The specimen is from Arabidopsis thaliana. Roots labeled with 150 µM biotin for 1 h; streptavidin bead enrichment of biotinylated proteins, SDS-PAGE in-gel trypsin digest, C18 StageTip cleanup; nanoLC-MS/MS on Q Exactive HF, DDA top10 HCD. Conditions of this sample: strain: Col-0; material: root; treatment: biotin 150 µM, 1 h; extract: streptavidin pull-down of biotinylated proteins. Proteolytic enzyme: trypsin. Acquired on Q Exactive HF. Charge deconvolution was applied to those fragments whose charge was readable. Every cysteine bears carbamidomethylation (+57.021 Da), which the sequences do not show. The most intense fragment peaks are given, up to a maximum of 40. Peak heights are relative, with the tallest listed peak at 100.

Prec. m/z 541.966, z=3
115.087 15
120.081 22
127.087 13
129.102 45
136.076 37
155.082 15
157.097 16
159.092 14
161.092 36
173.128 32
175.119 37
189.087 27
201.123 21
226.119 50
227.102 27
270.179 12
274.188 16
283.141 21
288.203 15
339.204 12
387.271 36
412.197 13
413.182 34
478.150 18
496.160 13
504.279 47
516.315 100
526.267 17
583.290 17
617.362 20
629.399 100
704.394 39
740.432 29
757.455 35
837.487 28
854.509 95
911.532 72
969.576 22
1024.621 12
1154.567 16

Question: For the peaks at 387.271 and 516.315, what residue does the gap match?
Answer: The two peaks differ by 129.044; this matches glutamate (E), residue mass 129.043.

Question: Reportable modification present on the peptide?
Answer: The answer is no.

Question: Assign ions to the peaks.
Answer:
127.087 internal GP-CO
155.082 internal GP
159.092 immonium W
161.092 a2
175.119 y1
189.087 b2
226.119 internal PQ
283.141 internal GPQ
288.203 y2
339.204 internal PQI
387.271 y3
412.197 internal PQW
516.315 y4
629.399 y5
740.432 y6-NH3
757.455 y6
837.487 y7-NH3
854.509 y7
911.532 y8
1024.621 y9

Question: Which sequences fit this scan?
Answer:
* TSPQWLGPQIEVIR, very high, 99%

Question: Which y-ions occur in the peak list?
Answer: y1, y2, y3, y4, y5, y6, y7, y8 and y9.

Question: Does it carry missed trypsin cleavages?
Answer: No site was missed.

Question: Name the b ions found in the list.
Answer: b2.